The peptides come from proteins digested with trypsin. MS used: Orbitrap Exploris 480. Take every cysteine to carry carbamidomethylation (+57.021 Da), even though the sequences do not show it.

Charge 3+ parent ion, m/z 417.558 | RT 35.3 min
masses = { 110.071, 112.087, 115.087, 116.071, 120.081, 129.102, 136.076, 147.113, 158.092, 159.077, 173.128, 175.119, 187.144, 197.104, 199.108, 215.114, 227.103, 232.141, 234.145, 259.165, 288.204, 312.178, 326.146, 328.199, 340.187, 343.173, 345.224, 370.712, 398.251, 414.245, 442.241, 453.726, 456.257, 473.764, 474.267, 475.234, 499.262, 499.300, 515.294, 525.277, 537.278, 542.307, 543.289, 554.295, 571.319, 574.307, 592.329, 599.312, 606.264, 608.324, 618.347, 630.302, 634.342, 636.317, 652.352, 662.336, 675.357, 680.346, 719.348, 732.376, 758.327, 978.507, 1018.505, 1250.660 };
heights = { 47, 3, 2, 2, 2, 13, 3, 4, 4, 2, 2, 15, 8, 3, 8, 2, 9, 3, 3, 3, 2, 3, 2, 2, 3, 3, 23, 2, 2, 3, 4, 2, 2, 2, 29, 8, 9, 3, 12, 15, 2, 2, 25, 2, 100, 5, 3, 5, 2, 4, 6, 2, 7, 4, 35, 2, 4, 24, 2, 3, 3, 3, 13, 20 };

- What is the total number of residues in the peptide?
  11 residues.

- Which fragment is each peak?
  175.119: y1 +R
232.141: y2 +G
345.224: y3 +L
474.267: y4 +E
571.319: y5 +P
343.173: b3 +GRE
442.241: b4 +V
543.289: b5 +T
680.346: b6 +H
453.726: b8 2+ +PE
158.092: y1-NH3
215.114: y2-NH3
328.199: y3-NH3
456.257: y4-H2O
554.295: y5-NH3
197.104: b2-NH3
326.146: b3-NH3
525.277: b5-H2O
662.336: b6-H2O
414.245: a4
515.294: a5
652.352: a6
1250.660: precursor
199.108: PE-CO internal
227.103: PE internal
340.187: PEL internal
110.071: immonium H
112.087: immonium R-NH3

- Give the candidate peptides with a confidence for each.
  GREVTHPELGR, 0.99